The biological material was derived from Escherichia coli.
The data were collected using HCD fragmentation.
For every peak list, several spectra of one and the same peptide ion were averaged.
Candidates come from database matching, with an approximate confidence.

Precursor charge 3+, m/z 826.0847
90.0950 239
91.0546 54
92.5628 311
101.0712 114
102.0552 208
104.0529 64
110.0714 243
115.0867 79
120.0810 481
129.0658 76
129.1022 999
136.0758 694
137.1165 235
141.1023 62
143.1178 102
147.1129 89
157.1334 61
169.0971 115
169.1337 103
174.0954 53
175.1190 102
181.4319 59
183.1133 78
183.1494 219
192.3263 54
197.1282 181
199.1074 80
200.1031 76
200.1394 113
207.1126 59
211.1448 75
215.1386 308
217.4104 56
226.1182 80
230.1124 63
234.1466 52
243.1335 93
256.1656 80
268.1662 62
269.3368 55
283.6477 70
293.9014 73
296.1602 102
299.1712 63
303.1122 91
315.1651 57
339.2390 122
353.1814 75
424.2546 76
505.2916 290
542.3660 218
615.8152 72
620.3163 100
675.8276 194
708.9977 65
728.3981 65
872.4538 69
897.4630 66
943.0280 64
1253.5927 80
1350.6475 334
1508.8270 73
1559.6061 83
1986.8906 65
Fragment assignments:
y1 +R 175.1190
y4 +MAK 505.2916
y5 +D 620.3163
y10 1253.5927
y11 +P 1350.6475
y11^2+ 675.8276
b2 +EL 243.1335
b3-H2O 296.1602
b4-H2O 353.1814
a1 102.0552
a2 215.1386
internal-AIA 256.1656
internal-AGVA 299.1712
internal-AGCA 303.1122
Imm-M 104.0529
Imm-Y 136.0758
Possible identities:
1. ELAGVAGCAVAIAPPEMYIDMAKR (90%)
Chemical formula: C108H178N28O32S3; Intensity explained: 32%; Protein match: Triosephosphate isomerase (tpiA, P0A858); Residues the ladder does not order: E1-L2, A3-A13, P15-I19, M21-K23